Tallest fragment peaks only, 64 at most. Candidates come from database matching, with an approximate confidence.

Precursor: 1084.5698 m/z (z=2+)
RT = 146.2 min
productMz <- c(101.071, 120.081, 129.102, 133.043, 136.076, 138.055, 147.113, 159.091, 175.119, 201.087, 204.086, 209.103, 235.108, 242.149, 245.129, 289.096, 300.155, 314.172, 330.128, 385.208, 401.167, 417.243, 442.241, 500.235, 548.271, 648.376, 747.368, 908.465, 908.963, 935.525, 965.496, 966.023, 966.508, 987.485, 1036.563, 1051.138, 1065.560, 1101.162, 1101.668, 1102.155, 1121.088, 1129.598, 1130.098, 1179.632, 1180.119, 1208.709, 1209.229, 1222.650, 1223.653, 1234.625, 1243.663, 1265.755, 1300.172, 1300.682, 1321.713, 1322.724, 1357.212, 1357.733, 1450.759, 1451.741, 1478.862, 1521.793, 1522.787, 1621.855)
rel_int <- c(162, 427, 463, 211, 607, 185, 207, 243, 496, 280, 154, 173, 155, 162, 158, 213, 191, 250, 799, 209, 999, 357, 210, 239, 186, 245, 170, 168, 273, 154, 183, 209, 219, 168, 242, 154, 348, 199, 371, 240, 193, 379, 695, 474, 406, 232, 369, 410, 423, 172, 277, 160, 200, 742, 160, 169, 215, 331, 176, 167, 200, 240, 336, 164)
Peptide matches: {"EALAYVAEVWTTSVSGMLLK": 0.98}
PTMs: none | Backbone bonds with an ion: 12 of 19 | Taxon: Mus musculus | Neutral mass: 2167.125 Da | Order not shown by the fragments: E1-A2, T12-V14, S15-L19
Marked peaks: 147.113: y(1) +K, 648.376: y(6), 935.525: y(9) +TSV, 1036.563: y(10) +T, 1222.650: y(11) +W, 1321.713: y(12) +V, 1450.759: y(13) +E, 1521.793: y(14) +A, 201.087: b(2) +EA, 314.172: b(3) +L, 385.208: b(4) +A, 548.271: b(5) +Y, 129.102: y(1)-H2O, 136.076: imm(Y), 159.091: imm(W), 1223.653: y(11) 13C, 1322.724: y(12) 13C, 1522.787: y(14) 13C

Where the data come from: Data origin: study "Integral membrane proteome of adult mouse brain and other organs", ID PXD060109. The sample analysed here came from Mus musculus. Peptides were produced with trypsin as the protease.